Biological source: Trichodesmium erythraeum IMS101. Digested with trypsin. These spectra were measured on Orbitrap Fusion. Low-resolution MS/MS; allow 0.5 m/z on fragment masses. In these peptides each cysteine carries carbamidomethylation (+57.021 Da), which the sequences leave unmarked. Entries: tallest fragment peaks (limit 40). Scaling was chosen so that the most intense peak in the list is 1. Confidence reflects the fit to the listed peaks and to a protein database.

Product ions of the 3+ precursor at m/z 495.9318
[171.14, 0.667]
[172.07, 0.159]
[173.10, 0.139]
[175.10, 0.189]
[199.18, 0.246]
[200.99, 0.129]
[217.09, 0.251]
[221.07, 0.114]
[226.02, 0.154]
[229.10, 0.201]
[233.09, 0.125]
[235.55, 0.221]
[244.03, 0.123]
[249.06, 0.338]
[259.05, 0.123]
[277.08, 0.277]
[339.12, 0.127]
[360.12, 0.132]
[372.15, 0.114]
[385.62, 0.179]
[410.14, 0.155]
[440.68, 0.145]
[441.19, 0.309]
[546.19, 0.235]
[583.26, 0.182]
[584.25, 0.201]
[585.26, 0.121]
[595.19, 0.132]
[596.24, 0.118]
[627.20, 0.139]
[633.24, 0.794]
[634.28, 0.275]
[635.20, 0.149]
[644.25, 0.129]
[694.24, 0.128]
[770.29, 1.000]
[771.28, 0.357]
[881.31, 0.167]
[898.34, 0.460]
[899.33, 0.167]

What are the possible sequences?
VVEFLQHSSVNAR [near certain, 99%]

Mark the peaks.
171.14 (a2), 175.10 (y1), 199.18 (b2), 360.12 (y3), 385.62 (y7(2+)), 440.68 (y8-18(2+)), 441.19 (y4-18), 546.19 (y5), 633.24 (y6), 634.28 (y6+i), 644.25 (y11(2+)), 694.24 (y12(2+)), 770.29 (y7), 771.28 (y7+i), 881.31 (y8-17), 898.34 (y8), 899.33 (y8+i)

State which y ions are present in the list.
y1, y3, y5, y6, y7, y8, y11 and y12.

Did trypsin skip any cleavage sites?
No missed sites.